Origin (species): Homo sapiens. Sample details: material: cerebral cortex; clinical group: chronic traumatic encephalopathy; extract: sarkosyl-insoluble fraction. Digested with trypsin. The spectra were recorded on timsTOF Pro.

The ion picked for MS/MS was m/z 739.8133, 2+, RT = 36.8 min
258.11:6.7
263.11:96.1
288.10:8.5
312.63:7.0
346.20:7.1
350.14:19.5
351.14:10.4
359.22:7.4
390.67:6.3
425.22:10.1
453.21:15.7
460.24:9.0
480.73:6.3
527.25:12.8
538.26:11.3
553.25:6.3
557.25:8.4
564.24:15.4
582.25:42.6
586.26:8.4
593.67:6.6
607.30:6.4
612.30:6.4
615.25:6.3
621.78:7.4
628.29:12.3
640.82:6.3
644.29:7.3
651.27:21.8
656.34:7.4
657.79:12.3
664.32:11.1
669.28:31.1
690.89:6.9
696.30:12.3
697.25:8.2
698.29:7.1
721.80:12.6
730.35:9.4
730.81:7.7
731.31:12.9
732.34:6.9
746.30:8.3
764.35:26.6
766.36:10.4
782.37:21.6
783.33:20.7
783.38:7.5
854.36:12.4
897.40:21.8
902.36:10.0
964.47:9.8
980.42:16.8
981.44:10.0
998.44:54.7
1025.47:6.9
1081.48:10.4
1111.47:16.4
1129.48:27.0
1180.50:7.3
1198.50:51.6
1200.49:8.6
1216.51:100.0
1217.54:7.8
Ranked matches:
1) ESVHESIDTMSPM(ox) (75%)
2) ESVHESIDTMSP(ox)M (25%)
Protein's organism: Homo sapiens; Measured neutral mass: 1477.612 Da
Marked peaks (first sequence): 263.11 [y2]; 350.14 [y3]; 453.21 [b4]; 564.24 [b5-H2O]; 582.25 [b5]; 651.27 [b6-H2O]; 669.28 [b6]; 697.25 [y6]; 730.81 [p-H2O++]; 731.31 [p-NH3++]; 764.35 [b7-H2O]; 782.37 [b7]; 897.40 [b8]; 980.42 [b9-H2O]; 998.44 [b9]; 1111.47 [b10-H2O]; 1129.48 [b10]; 1198.50 [b11-H2O]; 1216.51 [b11]